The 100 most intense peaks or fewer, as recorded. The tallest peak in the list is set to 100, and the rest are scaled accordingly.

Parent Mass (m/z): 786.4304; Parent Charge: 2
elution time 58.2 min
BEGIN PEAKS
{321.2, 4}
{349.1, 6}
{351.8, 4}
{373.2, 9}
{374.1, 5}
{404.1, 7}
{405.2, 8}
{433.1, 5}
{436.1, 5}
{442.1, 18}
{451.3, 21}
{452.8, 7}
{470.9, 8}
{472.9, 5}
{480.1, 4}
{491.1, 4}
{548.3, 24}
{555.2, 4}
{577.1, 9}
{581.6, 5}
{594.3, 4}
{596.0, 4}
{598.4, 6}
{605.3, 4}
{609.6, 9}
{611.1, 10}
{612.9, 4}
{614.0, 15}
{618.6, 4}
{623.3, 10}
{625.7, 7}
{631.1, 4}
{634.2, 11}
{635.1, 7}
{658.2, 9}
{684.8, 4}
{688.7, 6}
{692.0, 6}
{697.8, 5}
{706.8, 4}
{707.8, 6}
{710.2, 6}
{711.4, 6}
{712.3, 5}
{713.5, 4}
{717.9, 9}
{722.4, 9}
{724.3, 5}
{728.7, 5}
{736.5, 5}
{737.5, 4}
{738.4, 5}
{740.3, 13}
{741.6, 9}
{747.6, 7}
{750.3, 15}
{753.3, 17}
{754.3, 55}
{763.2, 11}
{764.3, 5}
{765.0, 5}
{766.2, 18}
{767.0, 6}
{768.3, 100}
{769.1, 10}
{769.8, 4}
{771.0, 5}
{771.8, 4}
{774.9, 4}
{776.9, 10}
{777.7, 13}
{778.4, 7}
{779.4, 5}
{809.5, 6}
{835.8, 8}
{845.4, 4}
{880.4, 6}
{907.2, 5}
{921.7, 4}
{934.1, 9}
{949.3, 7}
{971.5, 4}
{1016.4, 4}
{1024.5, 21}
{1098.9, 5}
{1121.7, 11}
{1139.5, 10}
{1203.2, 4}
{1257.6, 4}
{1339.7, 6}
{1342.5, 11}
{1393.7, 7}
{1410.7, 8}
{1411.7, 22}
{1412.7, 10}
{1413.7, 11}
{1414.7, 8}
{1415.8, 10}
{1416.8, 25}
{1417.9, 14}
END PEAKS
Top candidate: (tmtpro)-QDSGAGETAK(tmtpro)
Est. probability: 90%
Other possibilities: n/a
Mods: a TMTpro tag on the N-terminus and a TMTpro tag on K10; Chemical formula: C53[13C]14H112N14[15N]4O24; Monoisotopic mass: 1570.8448 Da; Explained intensity: 17%; Backbone bonds with an ion: 6 of 9; Source protein: Apolipoprotein B receptor (APOBR, Q0VD83); Protein's organism: Homo sapiens
Annotated peaks:
405.2	a1
451.3	y1
548.3	b2
605.3	y3-H2O
623.3	y3
763.2	b5
764.3	b5 M+1
777.7	precursor-H2O++
809.5	y5
880.4	y6
949.3	b7
1024.5	y8
1121.7	b9 or y9-H2O
1139.5	y9

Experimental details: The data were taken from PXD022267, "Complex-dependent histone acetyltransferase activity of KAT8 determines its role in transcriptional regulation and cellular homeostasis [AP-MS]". The specimen is from Homo sapiens. Experimental condition: strain: THP-1; material: cells, anti-FLAG immunoprecipitate; treatment: anti-FLAG pull-down; mixed bait: parental, FLAG-KANSL2, FLAG-KANSL3, FLAG-KAT8. The protease used was trypsin. Precursors were fragmented using CID; instrument: Orbitrap Fusion Lumos. Fragments were measured at unit resolution, so match them within 0.5 m/z.